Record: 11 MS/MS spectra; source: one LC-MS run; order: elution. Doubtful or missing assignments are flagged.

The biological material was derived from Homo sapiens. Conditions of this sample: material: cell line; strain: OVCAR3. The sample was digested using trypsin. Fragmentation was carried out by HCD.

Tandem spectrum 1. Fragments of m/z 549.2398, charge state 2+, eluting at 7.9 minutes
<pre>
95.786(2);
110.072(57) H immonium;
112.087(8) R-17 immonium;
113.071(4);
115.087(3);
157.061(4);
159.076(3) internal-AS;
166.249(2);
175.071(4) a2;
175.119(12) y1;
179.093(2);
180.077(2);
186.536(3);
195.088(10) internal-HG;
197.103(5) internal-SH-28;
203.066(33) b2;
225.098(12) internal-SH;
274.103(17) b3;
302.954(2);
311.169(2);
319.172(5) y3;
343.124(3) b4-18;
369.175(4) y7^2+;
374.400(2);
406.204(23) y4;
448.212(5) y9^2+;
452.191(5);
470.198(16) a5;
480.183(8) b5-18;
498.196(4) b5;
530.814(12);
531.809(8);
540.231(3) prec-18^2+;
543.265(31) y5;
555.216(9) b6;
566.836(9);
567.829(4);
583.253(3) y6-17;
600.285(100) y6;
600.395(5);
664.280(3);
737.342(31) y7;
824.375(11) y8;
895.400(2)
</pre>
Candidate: SDASHGHSGSR
Match confidence: 99%
Runners-up: none found

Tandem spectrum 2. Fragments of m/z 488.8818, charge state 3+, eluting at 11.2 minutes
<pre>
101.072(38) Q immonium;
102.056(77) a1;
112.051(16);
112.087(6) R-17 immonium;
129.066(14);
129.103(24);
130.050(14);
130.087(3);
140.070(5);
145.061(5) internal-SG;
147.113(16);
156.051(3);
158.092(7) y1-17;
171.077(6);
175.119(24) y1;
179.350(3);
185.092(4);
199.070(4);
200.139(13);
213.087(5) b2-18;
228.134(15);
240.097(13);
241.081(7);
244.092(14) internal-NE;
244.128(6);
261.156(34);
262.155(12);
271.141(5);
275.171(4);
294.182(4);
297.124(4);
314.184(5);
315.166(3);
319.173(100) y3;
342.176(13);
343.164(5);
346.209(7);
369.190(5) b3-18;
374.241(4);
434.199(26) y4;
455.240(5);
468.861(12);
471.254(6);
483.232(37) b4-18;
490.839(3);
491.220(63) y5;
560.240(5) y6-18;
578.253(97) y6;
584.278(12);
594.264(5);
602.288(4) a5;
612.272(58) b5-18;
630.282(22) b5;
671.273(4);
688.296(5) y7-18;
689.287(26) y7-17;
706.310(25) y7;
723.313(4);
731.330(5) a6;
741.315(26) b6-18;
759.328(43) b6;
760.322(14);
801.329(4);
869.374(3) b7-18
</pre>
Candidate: ETRNEEQSGDGSR
Match confidence: 75%
Runners-up: Q[Deamidated]TRNEEQSGDGSR, 10%

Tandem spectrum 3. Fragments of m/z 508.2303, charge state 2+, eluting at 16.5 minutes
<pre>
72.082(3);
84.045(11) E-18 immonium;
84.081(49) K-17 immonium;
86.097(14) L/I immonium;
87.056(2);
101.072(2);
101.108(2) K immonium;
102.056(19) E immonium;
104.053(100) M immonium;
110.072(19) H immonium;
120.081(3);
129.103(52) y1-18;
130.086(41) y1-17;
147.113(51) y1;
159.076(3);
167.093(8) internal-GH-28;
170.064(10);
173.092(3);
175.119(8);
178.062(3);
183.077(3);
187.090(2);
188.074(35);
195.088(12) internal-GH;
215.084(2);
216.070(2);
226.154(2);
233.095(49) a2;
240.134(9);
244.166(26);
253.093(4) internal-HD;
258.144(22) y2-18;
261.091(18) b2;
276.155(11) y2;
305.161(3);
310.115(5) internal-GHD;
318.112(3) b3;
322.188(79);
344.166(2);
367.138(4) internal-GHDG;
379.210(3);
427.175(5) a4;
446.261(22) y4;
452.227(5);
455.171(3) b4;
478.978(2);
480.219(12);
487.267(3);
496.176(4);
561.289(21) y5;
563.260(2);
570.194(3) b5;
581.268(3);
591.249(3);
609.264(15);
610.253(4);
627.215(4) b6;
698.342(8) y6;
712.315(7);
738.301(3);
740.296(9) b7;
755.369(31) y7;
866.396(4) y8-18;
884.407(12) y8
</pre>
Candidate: MEGHDGIEK
Match confidence: 99%
Runners-up: none found

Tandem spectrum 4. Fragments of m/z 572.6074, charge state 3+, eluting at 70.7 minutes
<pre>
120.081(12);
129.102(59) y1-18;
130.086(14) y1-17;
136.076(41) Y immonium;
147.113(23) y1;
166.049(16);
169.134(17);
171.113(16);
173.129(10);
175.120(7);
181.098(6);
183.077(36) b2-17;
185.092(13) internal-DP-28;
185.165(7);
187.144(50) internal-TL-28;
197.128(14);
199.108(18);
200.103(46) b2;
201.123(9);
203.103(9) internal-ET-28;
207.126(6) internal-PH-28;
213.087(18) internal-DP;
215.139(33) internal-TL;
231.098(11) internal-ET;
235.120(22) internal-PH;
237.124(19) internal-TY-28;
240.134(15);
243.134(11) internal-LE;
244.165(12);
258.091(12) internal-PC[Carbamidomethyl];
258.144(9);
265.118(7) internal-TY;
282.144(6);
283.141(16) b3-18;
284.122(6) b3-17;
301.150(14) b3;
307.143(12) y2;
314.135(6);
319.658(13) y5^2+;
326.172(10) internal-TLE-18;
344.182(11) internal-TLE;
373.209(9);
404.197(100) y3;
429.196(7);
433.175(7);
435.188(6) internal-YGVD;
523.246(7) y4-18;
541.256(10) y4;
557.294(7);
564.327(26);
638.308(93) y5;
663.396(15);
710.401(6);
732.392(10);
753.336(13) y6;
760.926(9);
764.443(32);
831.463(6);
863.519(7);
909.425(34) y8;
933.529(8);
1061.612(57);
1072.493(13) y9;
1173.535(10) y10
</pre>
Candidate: AQTLETYGVDPHPC[Carbamidomethyl]K
Match confidence: 99%
Runners-up: none found
Probably mixed in: VPTTEKPTVTVNFRK [z=3] - b2 197.128, y4 564.327, y5 663.396, y6 764.443, y9 1061.612

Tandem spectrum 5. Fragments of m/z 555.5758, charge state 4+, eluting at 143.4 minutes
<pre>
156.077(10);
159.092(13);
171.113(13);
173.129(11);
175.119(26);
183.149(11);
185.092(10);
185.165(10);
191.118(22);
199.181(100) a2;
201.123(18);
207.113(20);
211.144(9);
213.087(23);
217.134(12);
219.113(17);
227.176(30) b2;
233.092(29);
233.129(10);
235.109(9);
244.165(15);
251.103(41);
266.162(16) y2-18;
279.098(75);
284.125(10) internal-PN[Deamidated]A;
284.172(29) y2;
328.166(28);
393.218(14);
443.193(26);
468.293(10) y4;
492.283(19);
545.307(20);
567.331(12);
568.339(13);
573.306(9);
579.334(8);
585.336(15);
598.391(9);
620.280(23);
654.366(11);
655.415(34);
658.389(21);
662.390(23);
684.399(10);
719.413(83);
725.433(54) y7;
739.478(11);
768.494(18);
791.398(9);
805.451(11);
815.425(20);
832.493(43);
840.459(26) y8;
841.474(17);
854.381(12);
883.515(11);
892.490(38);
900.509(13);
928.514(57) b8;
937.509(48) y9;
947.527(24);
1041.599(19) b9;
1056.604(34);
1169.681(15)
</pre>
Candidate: ILSTIDRELLKPN[Deamidated]ASVALHK
Match confidence: 90%
Runners-up: none found

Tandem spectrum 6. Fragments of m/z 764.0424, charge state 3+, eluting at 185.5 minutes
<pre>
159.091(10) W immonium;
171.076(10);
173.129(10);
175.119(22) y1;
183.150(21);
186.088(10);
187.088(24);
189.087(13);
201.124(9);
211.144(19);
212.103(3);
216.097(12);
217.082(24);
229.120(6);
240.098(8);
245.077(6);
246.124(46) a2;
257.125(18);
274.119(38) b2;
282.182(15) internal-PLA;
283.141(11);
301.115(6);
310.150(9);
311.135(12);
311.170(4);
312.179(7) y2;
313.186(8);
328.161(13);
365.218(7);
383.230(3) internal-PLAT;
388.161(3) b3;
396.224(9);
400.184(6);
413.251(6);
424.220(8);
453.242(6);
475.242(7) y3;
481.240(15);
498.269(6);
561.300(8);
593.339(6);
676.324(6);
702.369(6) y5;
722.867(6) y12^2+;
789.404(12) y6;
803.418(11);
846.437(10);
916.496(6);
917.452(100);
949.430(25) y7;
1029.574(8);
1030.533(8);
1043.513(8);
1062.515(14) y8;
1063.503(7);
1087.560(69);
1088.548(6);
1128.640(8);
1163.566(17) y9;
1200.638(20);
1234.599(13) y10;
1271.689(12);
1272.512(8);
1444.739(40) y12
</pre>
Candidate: SWNTEAGVPLATLC[Carbamidomethyl]SNLYHR as its M+1 isotope
Match confidence: 90%
Runners-up: none found

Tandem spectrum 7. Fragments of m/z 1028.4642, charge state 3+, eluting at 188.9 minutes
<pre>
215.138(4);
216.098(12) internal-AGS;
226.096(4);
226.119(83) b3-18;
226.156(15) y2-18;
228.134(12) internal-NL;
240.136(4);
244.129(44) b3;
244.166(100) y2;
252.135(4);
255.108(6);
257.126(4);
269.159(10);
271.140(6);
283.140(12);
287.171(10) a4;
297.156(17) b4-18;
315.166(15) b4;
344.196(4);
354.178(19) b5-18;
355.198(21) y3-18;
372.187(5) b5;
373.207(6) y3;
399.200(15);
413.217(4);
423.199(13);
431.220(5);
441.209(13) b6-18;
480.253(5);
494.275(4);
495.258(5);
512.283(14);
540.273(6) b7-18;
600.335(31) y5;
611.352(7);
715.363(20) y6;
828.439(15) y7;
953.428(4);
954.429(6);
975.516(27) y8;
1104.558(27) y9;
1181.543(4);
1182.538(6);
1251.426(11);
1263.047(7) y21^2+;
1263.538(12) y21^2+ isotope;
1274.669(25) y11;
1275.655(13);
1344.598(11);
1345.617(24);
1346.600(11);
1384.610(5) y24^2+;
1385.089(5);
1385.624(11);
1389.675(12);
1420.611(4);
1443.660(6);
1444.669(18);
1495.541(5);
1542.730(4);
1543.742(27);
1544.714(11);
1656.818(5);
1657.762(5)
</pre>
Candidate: GSVAGSVGC[Carbamidomethyl]C[Carbamidomethyl]SERQEEDGLEFLDNLEPK as its M+1 isotope
Match confidence: 90%
Runners-up: none found

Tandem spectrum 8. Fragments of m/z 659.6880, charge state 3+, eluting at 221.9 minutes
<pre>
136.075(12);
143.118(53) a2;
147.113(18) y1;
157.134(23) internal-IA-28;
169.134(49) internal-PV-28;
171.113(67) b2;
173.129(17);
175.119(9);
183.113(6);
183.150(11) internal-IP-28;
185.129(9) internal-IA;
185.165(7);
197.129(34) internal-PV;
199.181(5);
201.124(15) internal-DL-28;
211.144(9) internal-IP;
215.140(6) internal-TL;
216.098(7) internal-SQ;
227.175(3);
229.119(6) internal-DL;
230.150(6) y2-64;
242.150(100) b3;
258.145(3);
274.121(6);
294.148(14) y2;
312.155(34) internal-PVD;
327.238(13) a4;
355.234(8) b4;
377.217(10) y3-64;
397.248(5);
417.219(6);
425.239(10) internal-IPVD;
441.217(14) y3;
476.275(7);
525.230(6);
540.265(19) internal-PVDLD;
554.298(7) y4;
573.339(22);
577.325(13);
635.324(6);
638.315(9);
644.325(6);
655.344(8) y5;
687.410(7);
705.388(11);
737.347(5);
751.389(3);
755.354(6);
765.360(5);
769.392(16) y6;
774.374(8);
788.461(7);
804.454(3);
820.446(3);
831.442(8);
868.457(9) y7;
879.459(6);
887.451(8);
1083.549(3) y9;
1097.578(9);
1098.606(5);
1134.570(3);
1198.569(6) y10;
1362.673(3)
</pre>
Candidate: GIAIPVDLDSQVNTLFM[Oxidation]K
Match confidence: 99%
Runners-up: none found

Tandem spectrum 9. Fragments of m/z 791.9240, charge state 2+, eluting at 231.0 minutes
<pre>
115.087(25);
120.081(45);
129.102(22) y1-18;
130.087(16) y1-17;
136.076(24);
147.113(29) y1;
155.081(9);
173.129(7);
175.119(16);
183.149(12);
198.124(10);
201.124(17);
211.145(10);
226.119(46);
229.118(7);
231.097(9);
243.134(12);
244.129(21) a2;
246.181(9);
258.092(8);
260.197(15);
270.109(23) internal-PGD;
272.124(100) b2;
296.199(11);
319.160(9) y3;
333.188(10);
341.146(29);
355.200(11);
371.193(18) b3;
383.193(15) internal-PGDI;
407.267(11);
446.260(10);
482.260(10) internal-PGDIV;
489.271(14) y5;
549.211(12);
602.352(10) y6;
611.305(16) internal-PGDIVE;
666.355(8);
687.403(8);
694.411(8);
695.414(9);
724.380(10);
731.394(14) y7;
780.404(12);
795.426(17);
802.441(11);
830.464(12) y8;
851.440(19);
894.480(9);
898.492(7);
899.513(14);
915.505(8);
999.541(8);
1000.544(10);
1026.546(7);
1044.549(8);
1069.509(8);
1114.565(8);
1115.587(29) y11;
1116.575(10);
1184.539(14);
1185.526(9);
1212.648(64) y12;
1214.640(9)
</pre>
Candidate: [Carbamyl]-DIVPGDIVEIAVGDK
Match confidence: 99%
Runners-up: none found

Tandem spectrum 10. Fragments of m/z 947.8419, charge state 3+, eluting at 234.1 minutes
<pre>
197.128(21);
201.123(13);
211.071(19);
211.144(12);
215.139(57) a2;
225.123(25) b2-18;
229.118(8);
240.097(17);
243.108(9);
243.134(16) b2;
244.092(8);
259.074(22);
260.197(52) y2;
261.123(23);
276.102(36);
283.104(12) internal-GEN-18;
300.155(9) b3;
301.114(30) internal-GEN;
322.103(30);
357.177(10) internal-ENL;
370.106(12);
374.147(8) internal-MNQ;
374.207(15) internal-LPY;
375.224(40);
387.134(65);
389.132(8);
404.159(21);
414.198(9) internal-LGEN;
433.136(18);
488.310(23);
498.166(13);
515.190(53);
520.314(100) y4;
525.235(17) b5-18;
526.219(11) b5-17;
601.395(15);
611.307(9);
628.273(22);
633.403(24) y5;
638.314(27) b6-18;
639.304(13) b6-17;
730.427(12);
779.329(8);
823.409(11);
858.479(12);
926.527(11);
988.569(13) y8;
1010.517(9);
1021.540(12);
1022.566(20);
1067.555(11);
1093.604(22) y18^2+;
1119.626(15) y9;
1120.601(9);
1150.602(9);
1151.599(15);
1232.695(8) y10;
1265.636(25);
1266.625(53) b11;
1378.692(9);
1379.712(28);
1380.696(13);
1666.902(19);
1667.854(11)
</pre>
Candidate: ELGENLPIEDRETIIMNQILPYIK
Match confidence: 90%
Runners-up: none found

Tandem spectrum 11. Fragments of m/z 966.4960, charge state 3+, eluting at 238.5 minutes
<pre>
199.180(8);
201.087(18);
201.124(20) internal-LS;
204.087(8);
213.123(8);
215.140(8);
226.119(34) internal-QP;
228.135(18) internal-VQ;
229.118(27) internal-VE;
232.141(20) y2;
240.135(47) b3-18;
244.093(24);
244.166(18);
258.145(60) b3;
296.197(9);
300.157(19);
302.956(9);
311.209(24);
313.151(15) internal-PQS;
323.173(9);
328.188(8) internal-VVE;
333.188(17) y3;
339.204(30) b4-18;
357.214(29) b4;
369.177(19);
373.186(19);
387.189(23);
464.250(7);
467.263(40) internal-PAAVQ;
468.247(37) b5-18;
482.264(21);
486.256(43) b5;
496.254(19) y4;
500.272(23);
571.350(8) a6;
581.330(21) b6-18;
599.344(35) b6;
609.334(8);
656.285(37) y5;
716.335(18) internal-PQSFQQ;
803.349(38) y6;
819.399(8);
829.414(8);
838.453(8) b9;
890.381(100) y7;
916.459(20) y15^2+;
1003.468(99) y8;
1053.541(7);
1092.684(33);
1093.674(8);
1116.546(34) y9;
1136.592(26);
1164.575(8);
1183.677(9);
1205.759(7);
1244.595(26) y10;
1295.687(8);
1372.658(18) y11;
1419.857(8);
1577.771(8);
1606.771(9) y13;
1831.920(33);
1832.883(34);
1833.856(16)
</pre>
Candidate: SAVVELPAAVQPQSFQQILSFC[Carbamidomethyl]YTGR as its M+1 isotope
Match confidence: 90%
Runners-up: none found